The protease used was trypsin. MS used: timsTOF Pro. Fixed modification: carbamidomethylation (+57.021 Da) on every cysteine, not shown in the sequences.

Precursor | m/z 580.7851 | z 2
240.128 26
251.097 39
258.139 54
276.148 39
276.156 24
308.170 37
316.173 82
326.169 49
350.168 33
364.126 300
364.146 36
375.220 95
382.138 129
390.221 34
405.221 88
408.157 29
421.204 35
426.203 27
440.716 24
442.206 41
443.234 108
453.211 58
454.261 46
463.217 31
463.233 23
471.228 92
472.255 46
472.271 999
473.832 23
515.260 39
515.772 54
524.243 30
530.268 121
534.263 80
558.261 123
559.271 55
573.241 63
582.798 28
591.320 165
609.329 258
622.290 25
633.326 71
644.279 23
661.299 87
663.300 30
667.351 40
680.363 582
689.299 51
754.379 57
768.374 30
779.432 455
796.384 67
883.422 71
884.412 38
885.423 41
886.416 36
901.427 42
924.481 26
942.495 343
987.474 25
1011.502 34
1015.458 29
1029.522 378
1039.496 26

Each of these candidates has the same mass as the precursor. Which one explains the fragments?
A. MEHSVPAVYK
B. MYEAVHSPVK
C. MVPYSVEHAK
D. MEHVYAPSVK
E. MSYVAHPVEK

MSYVAHPVEK, choice E.

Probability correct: 0.99
Assigned peaks:
472.271	y_4
680.363	y_6
779.432	y_7
1029.522	y_9
942.495	y_8
364.126	b_3-H2O
609.329	y_5
591.320	y_5-H2O
382.138	b_3
375.220	y_3
471.228	int(YVAH)
405.221	int(VAHP)
258.139	y_2-H2O
689.299	b_6
326.169	int(PVE)
454.261	y_4-H2O
885.423	b_8
515.260	y_9^2
308.170	int(VAH)
421.204	int(SYVA)
390.221	y_7^2
1011.502	y_9-H2O
350.168	int(SYV)
924.481	y_8-H2O
276.156	y_2
463.233	y_8-NH3^2